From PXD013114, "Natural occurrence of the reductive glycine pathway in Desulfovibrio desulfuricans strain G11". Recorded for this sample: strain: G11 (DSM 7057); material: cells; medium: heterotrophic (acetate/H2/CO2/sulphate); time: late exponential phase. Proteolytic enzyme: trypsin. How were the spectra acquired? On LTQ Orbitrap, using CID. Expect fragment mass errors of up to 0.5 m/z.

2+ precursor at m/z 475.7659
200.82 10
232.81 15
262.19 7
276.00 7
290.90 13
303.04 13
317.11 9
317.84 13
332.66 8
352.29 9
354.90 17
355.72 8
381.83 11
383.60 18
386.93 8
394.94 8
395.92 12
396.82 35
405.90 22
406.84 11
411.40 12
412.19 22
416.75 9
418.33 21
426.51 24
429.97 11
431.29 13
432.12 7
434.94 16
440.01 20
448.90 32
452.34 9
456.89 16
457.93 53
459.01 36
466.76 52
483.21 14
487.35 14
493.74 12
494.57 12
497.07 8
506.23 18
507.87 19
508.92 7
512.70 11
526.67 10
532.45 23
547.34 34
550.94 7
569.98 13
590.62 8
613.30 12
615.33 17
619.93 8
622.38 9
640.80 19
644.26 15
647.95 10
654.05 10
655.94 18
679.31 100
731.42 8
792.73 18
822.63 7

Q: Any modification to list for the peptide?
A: Nope.

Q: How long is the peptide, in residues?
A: 9 residues in total.

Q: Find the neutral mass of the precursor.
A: 949.517 Da, obtained as 2 × (m/z − 1.00728).

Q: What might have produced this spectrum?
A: ASLFSQIGK
Confidence: 98%

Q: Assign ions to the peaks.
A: 317.11 y3 | 532.45 y5 | 679.31 y6 | 396.82 y7++ | 506.23 b5 | 466.76 precursor-H2O++

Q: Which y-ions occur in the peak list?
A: y3, y5, y6 and y7.

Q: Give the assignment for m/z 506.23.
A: The peak at m/z 506.23 belongs to b5, i.e. the first 5 residues (ASLFS), charge 1+.

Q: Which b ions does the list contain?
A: b5.